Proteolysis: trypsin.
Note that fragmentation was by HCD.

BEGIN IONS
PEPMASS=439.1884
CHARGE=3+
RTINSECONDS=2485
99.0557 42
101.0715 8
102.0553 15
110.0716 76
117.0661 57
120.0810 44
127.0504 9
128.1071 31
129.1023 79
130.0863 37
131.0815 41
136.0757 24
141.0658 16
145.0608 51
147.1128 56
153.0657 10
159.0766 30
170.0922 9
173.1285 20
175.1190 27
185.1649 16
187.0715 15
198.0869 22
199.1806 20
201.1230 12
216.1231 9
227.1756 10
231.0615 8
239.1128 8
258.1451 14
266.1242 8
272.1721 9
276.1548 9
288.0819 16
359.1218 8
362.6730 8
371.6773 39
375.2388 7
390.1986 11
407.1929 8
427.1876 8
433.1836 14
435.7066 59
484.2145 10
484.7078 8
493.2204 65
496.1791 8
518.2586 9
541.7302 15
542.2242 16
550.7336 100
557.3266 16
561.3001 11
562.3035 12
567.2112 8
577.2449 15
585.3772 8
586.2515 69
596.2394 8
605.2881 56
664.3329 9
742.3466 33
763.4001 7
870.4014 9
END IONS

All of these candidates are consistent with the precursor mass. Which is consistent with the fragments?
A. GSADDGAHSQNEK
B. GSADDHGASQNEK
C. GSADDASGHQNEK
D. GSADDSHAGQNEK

The answer is A, GSADDGAHSQNEK.

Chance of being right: 99%
Ions assigned: y1 (147.1128) | y2 (276.1548) | y3 (390.1986) | y4 (518.2586) | y5 (605.2881) | y6 (742.3466) | y6++ (371.6773) | y7++ (407.1929) | y8 (870.4014) | y8++ (435.7066) | y9++ (493.2204) | y10++ (550.7336) | y11++ (586.2515) | b2 (145.0608) | y1-H2O (129.1023) | y1-NH3 (130.0863) | y2-H2O (258.1451) | y6-H2O++ (362.6730) | y9-H2O++ (484.2145) | y9-NH3++ (484.7078) | y10-H2O++ (541.7302) | y10-NH3++ (542.2242) | y11-H2O++ (577.2449) | b2-H2O (127.0504) | b3-H2O (198.0869) | a2 (117.0661) | precursor-H2O+++ (433.1836) | int SA-CO (131.0815) | int SA-H2O (141.0658) | int SA (159.0766) | int AD (187.0715) | int DD (231.0615) | int GAH (266.1242) | int DDG (288.0819) | int ADDG (359.1218) | imm(Q) (101.0715) | imm(E) (102.0553) | imm(H) (110.0716)